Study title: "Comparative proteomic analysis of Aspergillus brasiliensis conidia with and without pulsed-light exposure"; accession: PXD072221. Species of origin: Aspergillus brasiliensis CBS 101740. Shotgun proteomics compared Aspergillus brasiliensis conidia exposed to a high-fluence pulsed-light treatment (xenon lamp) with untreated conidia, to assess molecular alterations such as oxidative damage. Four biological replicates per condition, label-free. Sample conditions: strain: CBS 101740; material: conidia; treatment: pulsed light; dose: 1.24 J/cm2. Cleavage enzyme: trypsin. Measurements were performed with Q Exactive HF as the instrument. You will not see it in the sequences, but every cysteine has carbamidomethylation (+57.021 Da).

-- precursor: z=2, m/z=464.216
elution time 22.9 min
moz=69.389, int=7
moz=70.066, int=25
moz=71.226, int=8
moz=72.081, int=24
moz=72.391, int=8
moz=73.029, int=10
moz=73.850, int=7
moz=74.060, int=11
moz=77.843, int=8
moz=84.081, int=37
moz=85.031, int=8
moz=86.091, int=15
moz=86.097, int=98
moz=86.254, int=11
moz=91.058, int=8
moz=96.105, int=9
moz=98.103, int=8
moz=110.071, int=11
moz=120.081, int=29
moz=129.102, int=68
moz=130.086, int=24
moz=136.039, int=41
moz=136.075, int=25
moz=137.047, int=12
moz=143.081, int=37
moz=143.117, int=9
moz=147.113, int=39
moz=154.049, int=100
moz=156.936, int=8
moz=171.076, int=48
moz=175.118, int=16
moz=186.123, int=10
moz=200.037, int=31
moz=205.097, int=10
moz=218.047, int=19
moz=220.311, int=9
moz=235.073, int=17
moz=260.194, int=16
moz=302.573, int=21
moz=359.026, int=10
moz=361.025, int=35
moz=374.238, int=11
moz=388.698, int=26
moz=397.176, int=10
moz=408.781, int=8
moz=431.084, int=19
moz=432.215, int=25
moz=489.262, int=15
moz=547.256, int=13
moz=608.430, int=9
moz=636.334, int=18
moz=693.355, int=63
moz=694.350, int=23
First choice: SM(+15.99)GFDNLK [confident]
Chemical formula: C39H62N10O14S
Bond coverage: 6 of 7
Source protein: 40S ribosomal protein S17 (ASPBRDRAFT_55138, A0A1L9UJK7)
Taxon: Aspergillus brasiliensis
Explained peaks: 147.113 y1+, 260.194 y2+, 374.238 y3+, 489.262 y4+, 636.334 y5+, 693.355 y6+, 235.073 b2+, 129.102 y1-H2O+, 130.086 y1-NH3+, 171.076 b2-CH4SO+, 432.215 prec-CH4SO++, 84.081 immonium K-NH3, 86.097 immonium L/I, 120.081 immonium F